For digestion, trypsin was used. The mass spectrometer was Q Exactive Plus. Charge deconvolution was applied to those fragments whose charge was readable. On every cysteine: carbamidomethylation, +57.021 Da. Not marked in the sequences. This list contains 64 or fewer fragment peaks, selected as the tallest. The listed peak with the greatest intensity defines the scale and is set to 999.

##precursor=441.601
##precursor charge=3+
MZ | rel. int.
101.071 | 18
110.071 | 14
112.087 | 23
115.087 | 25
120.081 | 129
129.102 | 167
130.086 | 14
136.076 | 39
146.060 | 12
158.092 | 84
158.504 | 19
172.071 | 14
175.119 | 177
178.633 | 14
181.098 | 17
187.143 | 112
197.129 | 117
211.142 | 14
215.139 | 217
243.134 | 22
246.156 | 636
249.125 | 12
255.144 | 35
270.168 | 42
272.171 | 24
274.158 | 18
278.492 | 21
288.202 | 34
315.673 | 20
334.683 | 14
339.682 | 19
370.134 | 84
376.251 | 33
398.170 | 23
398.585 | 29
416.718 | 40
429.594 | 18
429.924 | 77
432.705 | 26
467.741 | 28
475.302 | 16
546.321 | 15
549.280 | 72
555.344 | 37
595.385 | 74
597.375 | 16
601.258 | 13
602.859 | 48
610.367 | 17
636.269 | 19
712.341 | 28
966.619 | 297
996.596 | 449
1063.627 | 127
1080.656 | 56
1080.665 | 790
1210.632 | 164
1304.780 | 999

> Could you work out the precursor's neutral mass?
Computed: 1321.781 Da. Method: (m/z − 1.00728) × 3.

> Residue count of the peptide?
Its length is 11 residues.

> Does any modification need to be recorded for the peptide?
No, there is none to report.

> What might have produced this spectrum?
ELNSKRPLLPR
Estimated confidence: 0.99

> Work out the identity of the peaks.
112.09 -> imm. R-NH3 | 158.09 -> y1-NH3 | 175.12 -> y1 | 215.14 -> a2 | 243.13 -> b2 | 255.14 -> y2-NH3 | 272.17 -> y2 | 376.25 -> y6 2+ | 398.59 -> y10 3+ | 475.30 -> y8-NH3 2+ | 595.39 -> y5 | 597.38 -> y10 2+ | 966.62 -> y8 | 1063.63 -> y9-NH3 | 1080.67 -> y9